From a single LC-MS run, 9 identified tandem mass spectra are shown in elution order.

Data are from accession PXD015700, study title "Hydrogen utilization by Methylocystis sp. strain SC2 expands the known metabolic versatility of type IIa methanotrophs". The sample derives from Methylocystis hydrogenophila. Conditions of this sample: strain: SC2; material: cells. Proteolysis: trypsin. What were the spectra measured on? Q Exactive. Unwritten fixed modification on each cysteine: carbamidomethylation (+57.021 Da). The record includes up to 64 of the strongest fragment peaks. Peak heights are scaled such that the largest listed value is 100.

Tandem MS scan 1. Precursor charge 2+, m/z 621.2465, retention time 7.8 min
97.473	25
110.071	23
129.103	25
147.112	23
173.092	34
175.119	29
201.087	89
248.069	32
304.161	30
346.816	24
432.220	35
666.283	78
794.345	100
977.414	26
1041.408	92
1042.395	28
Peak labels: [(173.09, "a2"), (175.12, "y1"), (201.09, "b2"), (248.07, "int. SC"), (304.16, "y2"), (432.22, "y4"), (666.28, "y6"), (794.35, "y7"), (977.41, "y9-CH4SO"), (1041.41, "y9")]
Match: AESCQSM(+15.99)GAER (very high)
Molecular formula: C45H76N16O21S2 | Calculated monoisotopic mass: 1240.4812 Da | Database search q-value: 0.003 | Protein match: Formate dehydrogenase subunit gamma (EHO51_01445, A0A3G8M0S5) | Location: 84-94 | Stretches of unproven order: A1-E2, S3-C4, S6-M7, G8-A9

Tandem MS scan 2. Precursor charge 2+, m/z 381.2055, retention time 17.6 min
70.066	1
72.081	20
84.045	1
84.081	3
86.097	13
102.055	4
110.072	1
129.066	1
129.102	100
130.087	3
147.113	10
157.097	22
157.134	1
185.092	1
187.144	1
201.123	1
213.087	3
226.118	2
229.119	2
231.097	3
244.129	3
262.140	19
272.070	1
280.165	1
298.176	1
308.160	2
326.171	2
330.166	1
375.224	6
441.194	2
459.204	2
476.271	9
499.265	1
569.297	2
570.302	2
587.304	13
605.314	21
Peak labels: [(72.08, "immonium V"), (84.05, "immonium E-H2O"), (84.08, "immonium K-NH3"), (86.10, "immonium L/I"), (102.06, "immonium E"), (129.10, "a2"), (130.09, "y1-NH3"), (147.11, "y1"), (157.10, "b2"), (201.12, "int. VE-CO"), (213.09, "int. ET-H2O"), (229.12, "int. VE"), (231.10, "int. ET"), (244.13, "y2-H2O"), (262.14, "y2"), (330.17, "int. VET"), (375.22, "y3"), (476.27, "y4"), (587.30, "y5-H2O"), (605.31, "y5")]
Match: GVETIDK (very high)
Molecular formula: C32H56N8O13 | Calculated monoisotopic mass: 760.3967 Da | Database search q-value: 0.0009 | Stretches of unproven order: G1-V2

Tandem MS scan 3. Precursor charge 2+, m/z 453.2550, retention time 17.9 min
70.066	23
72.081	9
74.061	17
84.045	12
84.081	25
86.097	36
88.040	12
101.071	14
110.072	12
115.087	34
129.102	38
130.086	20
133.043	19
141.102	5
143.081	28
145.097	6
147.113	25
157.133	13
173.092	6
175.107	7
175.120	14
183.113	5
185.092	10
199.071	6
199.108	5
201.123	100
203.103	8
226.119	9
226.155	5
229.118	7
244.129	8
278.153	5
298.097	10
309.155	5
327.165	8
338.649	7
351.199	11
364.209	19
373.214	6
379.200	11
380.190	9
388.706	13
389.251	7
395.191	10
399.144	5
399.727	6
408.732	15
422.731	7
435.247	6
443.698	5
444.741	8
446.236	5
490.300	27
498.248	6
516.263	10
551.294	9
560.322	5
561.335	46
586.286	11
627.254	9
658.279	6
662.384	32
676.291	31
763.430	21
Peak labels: [(74.06, "immonium T"), (86.10, "immonium L/I"), (115.09, "a2"), (143.08, "b2"), (175.12, "y1"), (226.12, "b3-H2O"), (244.13, "b3"), (327.17, "b4-H2O"), (373.21, "y7-H2O²⁺"), (389.25, "y3"), (408.73, "y8-H2O²⁺"), (444.74, "parent-NH3²⁺"), (490.30, "y4"), (561.34, "y5"), (662.38, "y6"), (763.43, "y7")]
Match: AATTATTIR (very high)
Molecular formula: C37H68N12O14 | Calculated monoisotopic mass: 904.4978 Da | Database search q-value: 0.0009 | Stretches of unproven order: T7-I8

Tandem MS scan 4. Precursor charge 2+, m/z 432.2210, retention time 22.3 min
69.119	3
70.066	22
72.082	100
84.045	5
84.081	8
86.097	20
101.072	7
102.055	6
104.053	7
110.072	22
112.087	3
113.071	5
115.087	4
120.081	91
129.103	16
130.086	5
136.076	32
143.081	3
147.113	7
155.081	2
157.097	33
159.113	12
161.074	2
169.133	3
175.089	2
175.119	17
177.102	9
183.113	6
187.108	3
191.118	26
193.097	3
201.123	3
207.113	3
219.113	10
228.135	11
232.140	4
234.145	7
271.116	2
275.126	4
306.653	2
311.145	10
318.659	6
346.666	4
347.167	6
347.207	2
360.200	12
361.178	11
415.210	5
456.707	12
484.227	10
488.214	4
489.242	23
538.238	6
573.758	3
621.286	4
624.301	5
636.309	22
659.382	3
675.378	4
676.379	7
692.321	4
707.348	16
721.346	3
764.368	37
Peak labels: [(72.08, "immonium V"), (84.05, "immonium E-H2O"), (101.07, "immonium Q"), (102.06, "immonium E"), (112.09, "immonium R-NH3"), (120.08, "immonium F"), (129.10, "a2"), (157.10, "b2"), (175.12, "y1"), (191.12, "int. AF-CO"), (219.11, "int. AF"), (228.14, "b3"), (232.14, "y2"), (318.66, "y5²⁺"), (360.20, "y3"), (489.24, "y4"), (636.31, "y5"), (707.35, "y6"), (764.37, "y7")]
Match: VGAFEQGR (very high)
Molecular formula: C37H58N12O12 | Calculated monoisotopic mass: 862.4297 Da | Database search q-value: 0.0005 | Stretches of unproven order: none

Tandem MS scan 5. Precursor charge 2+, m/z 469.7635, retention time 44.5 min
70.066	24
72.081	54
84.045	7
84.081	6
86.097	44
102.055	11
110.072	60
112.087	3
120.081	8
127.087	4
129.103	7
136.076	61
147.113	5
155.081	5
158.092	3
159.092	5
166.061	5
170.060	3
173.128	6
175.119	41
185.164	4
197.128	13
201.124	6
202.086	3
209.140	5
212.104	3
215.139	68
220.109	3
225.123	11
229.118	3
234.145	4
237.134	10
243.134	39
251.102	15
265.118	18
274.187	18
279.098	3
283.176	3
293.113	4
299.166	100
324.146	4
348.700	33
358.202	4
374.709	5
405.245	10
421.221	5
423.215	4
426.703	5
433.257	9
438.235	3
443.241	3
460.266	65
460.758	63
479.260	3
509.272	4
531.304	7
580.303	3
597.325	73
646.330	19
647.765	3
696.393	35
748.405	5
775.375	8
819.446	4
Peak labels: [(72.08, "immonium V"), (84.05, "immonium E-H2O"), (86.10, "immonium L/I"), (102.06, "a1"), (110.07, "immonium H"), (112.09, "immonium R-NH3"), (158.09, "y1-NH3"), (159.09, "immonium W"), (175.12, "y1"), (209.14, "int. VH-CO"), (215.14, "a2"), (225.12, "b2-H2O"), (237.13, "int. VH"), (243.13, "b2"), (274.19, "y2"), (299.17, "y4²⁺"), (324.15, "int. HW"), (348.70, "y5²⁺"), (405.25, "y6²⁺"), (423.22, "int. VHW"), (443.24, "y3-NH3"), (460.27, "y3"), (460.76, "parent-H2O²⁺"), (479.26, "b4"), (580.30, "y4-NH3"), (597.33, "y4"), (696.39, "y5")]
Match: ELVHWVR (very high)
Molecular formula: C44H67N13O10 | Calculated monoisotopic mass: 937.5134 Da | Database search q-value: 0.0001 | Protein match: Acetyl-coenzyme A synthetase (acs, A0ABX6EJQ9) | Location: 574-580 | Stretches of unproven order: none

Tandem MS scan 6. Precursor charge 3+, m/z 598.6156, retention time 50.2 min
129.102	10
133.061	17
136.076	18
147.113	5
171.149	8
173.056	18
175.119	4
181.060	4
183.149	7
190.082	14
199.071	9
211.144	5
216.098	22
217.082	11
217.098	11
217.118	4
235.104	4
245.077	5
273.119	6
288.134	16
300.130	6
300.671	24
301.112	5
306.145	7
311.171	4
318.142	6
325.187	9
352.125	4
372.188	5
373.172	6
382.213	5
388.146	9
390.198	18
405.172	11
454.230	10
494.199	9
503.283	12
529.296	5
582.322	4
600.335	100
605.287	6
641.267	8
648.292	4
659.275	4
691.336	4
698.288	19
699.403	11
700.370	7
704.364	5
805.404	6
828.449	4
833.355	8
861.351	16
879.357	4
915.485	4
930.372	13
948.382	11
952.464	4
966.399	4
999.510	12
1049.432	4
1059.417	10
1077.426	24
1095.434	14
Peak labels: [(129.10, "y1-H2O"), (136.08, "immonium Y"), (147.11, "y1"), (183.15, "int. PL-CO"), (199.07, "int. SE-H2O"), (211.14, "int. PL"), (217.08, "int. SE"), (300.67, "y5²⁺"), (325.19, "int. PLN"), (372.19, "y3-H2O"), (373.17, "y3-NH3"), (390.20, "y3"), (454.23, "int. PLNE"), (494.20, "b5-H2O"), (503.28, "y4"), (582.32, "y5-H2O"), (600.34, "y5"), (641.27, "b6-H2O"), (659.28, "b6"), (698.29, "b7-H2O"), (699.40, "y6"), (828.45, "y7"), (861.35, "b8-H2O"), (879.36, "b8"), (915.49, "y8"), (948.38, "b9-H2O"), (966.40, "b9"), (1077.43, "b10-H2O"), (1095.43, "b10")]
Match: EGSTHFGYSEVPLNEK (very high)
Molecular formula: C79H116N20O28 | Calculated monoisotopic mass: 1792.8268 Da | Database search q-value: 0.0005 | Protein match: Ubiquinone/menaquinone biosynthesis C-methyltransferase UbiE (ubiE, A0ABX6EH67) | Location: 9-24 | Stretches of unproven order: E1-F6, G7-Y8, N14-E15

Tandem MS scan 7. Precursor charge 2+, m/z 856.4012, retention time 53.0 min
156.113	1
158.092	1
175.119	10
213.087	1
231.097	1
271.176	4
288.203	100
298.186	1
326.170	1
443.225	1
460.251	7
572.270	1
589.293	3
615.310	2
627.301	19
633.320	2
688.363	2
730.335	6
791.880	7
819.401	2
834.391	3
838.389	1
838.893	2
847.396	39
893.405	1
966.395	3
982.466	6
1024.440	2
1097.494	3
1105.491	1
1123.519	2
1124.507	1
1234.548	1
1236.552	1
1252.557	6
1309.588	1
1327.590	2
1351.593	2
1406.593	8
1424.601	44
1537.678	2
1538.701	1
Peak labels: [(158.09, "y1-NH3"), (175.12, "y1"), (213.09, "b2-H2O"), (231.10, "b2"), (271.18, "y2-NH3"), (288.20, "y2"), (326.17, "b3-H2O"), (443.23, "y4-NH3"), (460.25, "y4"), (572.27, "y5-NH3"), (589.29, "y5"), (615.31, "b5"), (627.30, "y10²⁺"), (688.36, "y6"), (730.34, "b6"), (791.88, "y13²⁺"), (819.40, "y7"), (847.40, "parent-H2O²⁺"), (893.41, "b7"), (982.47, "y8"), (1024.44, "b8"), (1097.49, "y9"), (1105.49, "b9-H2O"), (1123.52, "b9"), (1234.55, "b10-H2O"), (1252.56, "b10"), (1351.59, "y11-NH3"), (1406.59, "b12-H2O"), (1424.60, "b12"), (1537.68, "b13")]
Match: ETIDRDYMVEGDLR (very high)
Molecular formula: C71H114N20O27S | Calculated monoisotopic mass: 1710.7883 Da | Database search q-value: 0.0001 | Protein match: Small ribosomal subunit protein uS13 (rpsM, A0A3G8M672) | Location: 58-71 | Stretches of unproven order: I3-D4, G11-D12

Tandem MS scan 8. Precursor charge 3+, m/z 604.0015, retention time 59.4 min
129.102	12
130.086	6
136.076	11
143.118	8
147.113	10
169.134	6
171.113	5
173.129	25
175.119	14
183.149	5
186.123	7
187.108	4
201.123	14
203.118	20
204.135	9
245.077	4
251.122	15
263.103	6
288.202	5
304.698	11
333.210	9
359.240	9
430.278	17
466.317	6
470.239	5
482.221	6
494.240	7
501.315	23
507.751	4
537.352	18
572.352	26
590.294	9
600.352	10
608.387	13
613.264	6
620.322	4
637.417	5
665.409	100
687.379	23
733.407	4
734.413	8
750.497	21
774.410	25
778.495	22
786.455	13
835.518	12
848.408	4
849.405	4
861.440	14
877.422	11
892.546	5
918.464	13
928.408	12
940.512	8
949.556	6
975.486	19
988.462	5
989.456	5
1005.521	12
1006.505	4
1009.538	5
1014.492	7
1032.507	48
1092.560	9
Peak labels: [(143.12, "int. VA-CO"), (171.11, "int. VA"), (175.12, "y1"), (288.20, "y2"), (304.70, "b6²⁺"), (333.21, "b7²⁺"), (359.24, "y3"), (430.28, "y4"), (466.32, "b4"), (501.32, "y5"), (507.75, "y12-H2O²⁺"), (537.35, "b5"), (572.35, "y6"), (608.39, "b6"), (637.42, "a7"), (665.41, "b7"), (687.38, "y7"), (750.50, "a8"), (774.41, "y8"), (778.50, "b8"), (835.52, "b9"), (861.44, "y9"), (918.46, "y10"), (949.56, "b11"), (975.49, "y11"), (1014.49, "y12-H2O"), (1032.51, "y12")]
Match: RLPVAAGIGGGSSDAAAALR (very high)
Molecular formula: C76H132N26O25 | Calculated monoisotopic mass: 1808.9857 Da | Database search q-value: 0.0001 | Stretches of unproven order: R1-V4

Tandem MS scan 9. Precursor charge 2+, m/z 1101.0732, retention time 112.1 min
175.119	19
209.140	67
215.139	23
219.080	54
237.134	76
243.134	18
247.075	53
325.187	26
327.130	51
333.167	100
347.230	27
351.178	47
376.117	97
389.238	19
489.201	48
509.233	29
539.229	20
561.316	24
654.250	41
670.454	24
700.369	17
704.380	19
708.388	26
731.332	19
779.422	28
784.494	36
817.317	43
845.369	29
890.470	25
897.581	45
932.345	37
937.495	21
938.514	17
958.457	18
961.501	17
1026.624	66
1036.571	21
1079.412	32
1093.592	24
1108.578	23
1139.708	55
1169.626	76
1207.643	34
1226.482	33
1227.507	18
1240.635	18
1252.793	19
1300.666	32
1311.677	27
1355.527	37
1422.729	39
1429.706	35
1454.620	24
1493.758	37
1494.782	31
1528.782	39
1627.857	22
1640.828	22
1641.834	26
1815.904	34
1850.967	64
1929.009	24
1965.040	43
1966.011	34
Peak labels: [(209.14, "a2"), (237.13, "b2"), (325.19, "int. NPL"), (333.17, "b3-H2O"), (351.18, "b3"), (389.24, "y3"), (561.32, "b5"), (704.38, "y6"), (708.39, "b6"), (779.42, "b7"), (890.47, "y7"), (961.50, "y8"), (1093.59, "b11"), (1108.58, "y9"), (1207.64, "y10"), (1240.64, "b12"), (1311.68, "b13"), (1422.73, "y13"), (1493.76, "y14"), (1640.83, "y15"), (1641.83, "y15 iso1"), (1850.97, "y17"), (1965.04, "y18")]
Match: HVNPLFAGGTVFAWSEVLEK (very high)
Molecular formula: C104H153N25O28 | Calculated monoisotopic mass: 2200.1317 Da | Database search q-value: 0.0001 | Stretches of unproven order: H1-V2, P4-L5, G8-T10, S15-V17, L18-K20